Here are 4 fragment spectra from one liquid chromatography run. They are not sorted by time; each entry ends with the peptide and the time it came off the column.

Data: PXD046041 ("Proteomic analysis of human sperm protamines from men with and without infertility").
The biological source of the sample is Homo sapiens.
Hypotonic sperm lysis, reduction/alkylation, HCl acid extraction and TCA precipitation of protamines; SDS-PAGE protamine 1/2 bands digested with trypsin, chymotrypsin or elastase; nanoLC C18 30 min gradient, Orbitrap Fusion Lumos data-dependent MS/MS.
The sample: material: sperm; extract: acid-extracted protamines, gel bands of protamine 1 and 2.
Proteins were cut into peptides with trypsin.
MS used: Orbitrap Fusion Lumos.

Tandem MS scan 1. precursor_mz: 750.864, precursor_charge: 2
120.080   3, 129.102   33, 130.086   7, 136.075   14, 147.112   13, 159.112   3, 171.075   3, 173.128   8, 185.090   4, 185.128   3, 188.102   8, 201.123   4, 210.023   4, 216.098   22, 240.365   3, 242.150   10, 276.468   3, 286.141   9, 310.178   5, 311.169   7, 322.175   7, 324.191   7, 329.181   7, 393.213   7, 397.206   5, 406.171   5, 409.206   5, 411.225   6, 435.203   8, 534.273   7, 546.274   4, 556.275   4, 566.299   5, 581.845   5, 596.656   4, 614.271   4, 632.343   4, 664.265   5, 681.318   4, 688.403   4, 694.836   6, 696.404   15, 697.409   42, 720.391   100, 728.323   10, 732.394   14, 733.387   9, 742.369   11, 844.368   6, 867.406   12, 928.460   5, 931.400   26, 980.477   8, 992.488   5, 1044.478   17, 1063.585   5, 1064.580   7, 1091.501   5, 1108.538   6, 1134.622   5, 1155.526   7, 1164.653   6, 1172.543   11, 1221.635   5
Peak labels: 147.112 y1, 435.203 y3, 534.273 y4, 681.318 y5, 844.368 y6, 931.400 y7, 1044.478 y8, 1172.543 y9, 216.098 b2, 329.181 b3, 129.102 y1-H2O, 130.086 y1-NH3, 867.406 y7-CH4SO, 1108.538 y9-CH4SO, 1155.526 y9-NH3, 1221.635 y10-CH4SO, 311.169 b3-H2O, 188.102 a2, 136.075 Imm-Y
Sequences that fit:
  NTLQISYM[+15.9949]VC[+57.0215]QK	99%
Retention time: 18.2 min

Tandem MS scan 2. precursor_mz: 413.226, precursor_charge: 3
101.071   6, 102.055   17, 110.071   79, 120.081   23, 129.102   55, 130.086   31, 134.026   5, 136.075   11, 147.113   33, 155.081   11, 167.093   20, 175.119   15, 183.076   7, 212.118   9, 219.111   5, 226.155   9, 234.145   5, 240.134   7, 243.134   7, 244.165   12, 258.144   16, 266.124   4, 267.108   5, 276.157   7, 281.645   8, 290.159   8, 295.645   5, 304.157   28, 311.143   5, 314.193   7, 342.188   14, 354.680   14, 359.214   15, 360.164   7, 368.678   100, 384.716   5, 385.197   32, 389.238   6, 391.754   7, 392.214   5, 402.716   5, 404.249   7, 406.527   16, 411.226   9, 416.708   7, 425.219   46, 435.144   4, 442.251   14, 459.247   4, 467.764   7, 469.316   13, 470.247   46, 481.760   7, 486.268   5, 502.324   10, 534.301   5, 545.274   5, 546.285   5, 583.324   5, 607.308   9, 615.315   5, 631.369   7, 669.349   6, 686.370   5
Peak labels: 147.113 y1, 276.157 y2, 389.238 y3, 502.324 y4, 631.369 y5, 384.716 y6++, 342.188 b4, 470.247 b5, 607.308 b6, 304.157 b6++, 368.678 b7++, 425.219 b8++, 481.760 b9++, 546.285 b10++, 129.102 y1-H2O, 130.086 y1-NH3, 258.144 y2-H2O, 295.645 b6-NH3++, 360.164 b7-NH3++, 416.708 b8-NH3++, 314.193 a4, 442.251 a5, 243.134 internal-EL, 266.124 internal-QH, 267.108 internal-HE, 101.071 Imm-Q, 102.055 Imm-E, 110.071 Imm-H
Sequences that fit:
  RGGAQHELLEK	99%
Retention time: 12.0 min

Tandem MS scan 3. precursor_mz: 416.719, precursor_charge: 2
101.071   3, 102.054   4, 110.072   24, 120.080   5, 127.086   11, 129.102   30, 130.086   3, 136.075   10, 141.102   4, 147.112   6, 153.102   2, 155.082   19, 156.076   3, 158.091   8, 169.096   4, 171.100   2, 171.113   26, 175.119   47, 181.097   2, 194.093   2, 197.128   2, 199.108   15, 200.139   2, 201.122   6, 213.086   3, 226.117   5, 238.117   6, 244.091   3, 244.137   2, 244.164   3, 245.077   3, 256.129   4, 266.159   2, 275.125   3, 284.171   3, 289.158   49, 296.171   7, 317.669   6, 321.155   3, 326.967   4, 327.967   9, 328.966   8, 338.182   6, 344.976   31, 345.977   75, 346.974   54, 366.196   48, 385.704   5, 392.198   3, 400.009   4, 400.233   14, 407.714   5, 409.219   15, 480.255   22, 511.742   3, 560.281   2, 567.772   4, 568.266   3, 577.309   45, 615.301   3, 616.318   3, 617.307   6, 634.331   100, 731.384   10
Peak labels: 175.119 y1, 338.182 y2, 409.219 y3, 480.255 y4, 577.309 y5, 289.158 y5++, 634.331 y6, 317.669 y6++, 731.384 y7, 366.196 y7++, 199.108 b2, 256.129 b3, 158.091 y1-NH3, 321.155 y2-NH3, 560.281 y5-NH3, 617.307 y6-NH3, 181.097 b2-H2O, 238.117 b3-H2O, 171.113 a2, 407.714 p-H2O++, 127.086 internal-PG-CO, 141.102 internal-PA-CO, 155.082 internal-PG, 169.096 internal-PA, 226.117 internal-GPA, 136.075 Imm-Y
Sequences that fit:
  TPGPAAYR	99%
Retention time: 12.3 min

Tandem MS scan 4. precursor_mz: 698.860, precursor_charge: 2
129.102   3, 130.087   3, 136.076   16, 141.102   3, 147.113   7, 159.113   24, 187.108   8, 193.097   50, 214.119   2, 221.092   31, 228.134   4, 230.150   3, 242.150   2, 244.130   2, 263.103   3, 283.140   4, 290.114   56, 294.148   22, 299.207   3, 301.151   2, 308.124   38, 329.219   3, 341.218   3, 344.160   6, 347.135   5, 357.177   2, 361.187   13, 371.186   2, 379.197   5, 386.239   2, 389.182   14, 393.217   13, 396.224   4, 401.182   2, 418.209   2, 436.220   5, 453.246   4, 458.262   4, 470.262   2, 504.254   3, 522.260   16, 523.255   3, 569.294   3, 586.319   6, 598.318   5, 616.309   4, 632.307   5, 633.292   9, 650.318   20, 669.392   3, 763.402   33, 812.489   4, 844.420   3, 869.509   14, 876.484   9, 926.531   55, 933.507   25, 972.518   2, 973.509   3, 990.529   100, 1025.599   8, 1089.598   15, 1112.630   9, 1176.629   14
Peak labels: 147.113 y1, 294.148 y2, 393.217 y3, 522.260 y4, 650.318 y5, 763.402 y6, 876.484 y7, 933.507 y8, 990.529 y9, 1089.598 y10, 1176.629 y11, 221.092 b2, 308.124 b3, 129.102 y1-H2O, 130.087 y1-NH3, 230.150 y2-CH4SO, 329.219 y3-CH4SO, 458.262 y4-CH4SO, 586.319 y5-CH4SO, 632.307 y5-H2O, 633.292 y5-NH3, 812.489 y7-CH4SO, 869.509 y8-CH4SO, 926.531 y9-CH4SO, 972.518 y9-H2O, 973.509 y9-NH3, 1025.599 y10-CH4SO, 1112.630 y11-CH4SO, 290.114 b3-H2O, 389.182 b4-H2O, 616.309 b7-H2O, 193.097 a2, 159.113 internal-SV-CO, 187.108 internal-SV, 214.119 internal-VGG, 228.134 internal-GGL, 242.150 internal-LQ, 244.130 internal-SVG, 301.151 internal-SVGG, 341.218 internal-GGLL, 357.177 internal-QEV, 470.262 internal-LQEV, 136.076 Imm-Y
Sequences that fit:
  GYSVGGLLQEVM[+15.9949]K	99%
Retention time: 22.2 min